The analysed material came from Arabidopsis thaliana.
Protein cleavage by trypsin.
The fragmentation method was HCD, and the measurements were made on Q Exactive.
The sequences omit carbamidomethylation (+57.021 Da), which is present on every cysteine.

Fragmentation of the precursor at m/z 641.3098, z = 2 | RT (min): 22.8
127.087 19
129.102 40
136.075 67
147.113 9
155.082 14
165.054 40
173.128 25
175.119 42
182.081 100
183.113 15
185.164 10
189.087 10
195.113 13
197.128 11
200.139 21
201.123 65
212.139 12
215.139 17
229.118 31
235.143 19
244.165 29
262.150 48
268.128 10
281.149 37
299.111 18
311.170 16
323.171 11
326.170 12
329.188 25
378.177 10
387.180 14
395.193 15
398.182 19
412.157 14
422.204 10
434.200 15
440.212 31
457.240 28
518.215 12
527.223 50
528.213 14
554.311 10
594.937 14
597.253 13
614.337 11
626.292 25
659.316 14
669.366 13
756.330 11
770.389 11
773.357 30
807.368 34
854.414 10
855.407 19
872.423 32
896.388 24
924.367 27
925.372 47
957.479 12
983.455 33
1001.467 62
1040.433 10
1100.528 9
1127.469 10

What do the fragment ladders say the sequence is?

Neutral mass 1280.605 Da (precursor m/z 641.3098, 2+).

b ladder, starting at 1.007 for a proton, read from the N-terminus:
b2 200.139: +199.132 = a mass that would fit A + K
b4 457.240: +257.101 = a mass that would fit A + W, or C(+57.02) + P, or E + Q
b(n) 659.316: +202.076 = a mass that would fit A + M, or D + S, or T + T
b(n) 773.357: +114.041 = N
b(n) 872.423: +99.066 = V
b(n) 1001.467: +129.044 = E
b(n) 1100.528: +99.061 = V
Remainder from the last b ion to MH+ minus water: 163.07 = Y

These steps get as far as <gap 199.132><gap 257.101><gap 202.076>NVEVY, leaving the gaps open.

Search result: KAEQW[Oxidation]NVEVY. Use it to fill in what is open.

199.132 Da is KA, whose residues add up to 199.132.
257.101 Da is EQ, whose residues add up to 257.101.
202.076 Da is W[Oxidation], whose residues add up to 202.074.
The whole peptide comes to 1280.604 Da, against 1280.605 measured.

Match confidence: fairly high
Ions assigned: imm(Y) = 136.075 | y1+ = 182.081 | b2-NH3+ = 183.113 | b2+ = 200.139 | int VE-CO = 201.123 | int VE = 229.118 | y2+ = 281.149 | b3-H2O+ = 311.170 | b6-H2O++ = 378.177 | b6++ = 387.180 | b4-NH3+ = 440.212 | b4+ = 457.240 | b5+ = 659.316 | b6-NH3+ = 756.330 | b6+ = 773.357 | y6-H2O+ = 807.368 | b7-H2O+ = 854.414 | b7+ = 872.423 | b8-H2O+ = 983.455 | b8+ = 1001.467 | b9+ = 1100.528